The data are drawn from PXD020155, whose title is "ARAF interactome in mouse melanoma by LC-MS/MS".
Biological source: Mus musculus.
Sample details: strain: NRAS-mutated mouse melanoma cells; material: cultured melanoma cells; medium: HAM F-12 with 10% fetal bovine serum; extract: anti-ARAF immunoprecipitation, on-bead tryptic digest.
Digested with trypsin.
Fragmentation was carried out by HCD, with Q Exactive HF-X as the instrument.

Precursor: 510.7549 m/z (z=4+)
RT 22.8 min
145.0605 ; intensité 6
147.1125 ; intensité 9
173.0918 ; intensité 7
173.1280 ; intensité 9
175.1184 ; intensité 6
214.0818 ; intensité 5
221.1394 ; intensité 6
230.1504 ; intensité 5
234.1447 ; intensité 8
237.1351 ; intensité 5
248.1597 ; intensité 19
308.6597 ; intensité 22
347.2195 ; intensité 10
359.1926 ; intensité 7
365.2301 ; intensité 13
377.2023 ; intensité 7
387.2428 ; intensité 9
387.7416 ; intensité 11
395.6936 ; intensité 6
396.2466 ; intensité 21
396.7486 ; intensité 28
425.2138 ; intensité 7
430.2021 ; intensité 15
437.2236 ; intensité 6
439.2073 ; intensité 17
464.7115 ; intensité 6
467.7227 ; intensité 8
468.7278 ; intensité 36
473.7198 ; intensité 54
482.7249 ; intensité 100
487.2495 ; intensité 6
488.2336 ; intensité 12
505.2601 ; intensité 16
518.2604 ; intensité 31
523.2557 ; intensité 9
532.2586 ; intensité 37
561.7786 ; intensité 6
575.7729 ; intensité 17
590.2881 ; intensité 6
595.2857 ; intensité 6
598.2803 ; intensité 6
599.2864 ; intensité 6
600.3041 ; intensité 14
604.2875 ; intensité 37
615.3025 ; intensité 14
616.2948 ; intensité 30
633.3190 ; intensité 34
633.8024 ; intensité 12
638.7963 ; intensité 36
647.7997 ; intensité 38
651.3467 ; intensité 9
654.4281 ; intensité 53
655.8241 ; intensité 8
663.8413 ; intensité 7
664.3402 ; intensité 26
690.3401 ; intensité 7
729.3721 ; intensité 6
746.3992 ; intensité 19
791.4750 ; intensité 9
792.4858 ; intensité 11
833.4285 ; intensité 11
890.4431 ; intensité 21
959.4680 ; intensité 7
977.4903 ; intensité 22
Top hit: RRSTDSSSSVSGSLQQETK
Confidence in the match: 99%
Modifications: none
Calculated mass: 2038.9879 Da
Mass error: +1.3 ppm
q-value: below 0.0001
Measured neutral mass: 2038.990 Da
Residues the ladder does not order: R1-D5
Interpreted peaks: 145.06: int(SG), 147.11: y1, 230.15: y2-18, 248.16: y2, 308.66: b5^2, 359.19: y3-18, 377.20: y3, 395.69: b7^2, 430.20: b8-18^2, 437.22: y8-17^2, 439.21: b8^2, 473.72: b9-18^2, 482.72: b9^2, 487.25: y4-18, 488.23: y4-17, 505.26: y4, 523.26: b10-18^2, 532.26: b10^2, 575.77: b11^2, 595.29: b12-18^2, 598.28: b17^3, 599.29: b5-17, 604.29: b12^2, 615.30: y5-18, 616.29: y5-17, 633.32: y5, 638.80: b13-18^2, 647.80: b13^2, 729.37: y6-17, 746.40: y6, 833.43: y7, 890.44: y8, 959.47: y9-18, 977.49: y9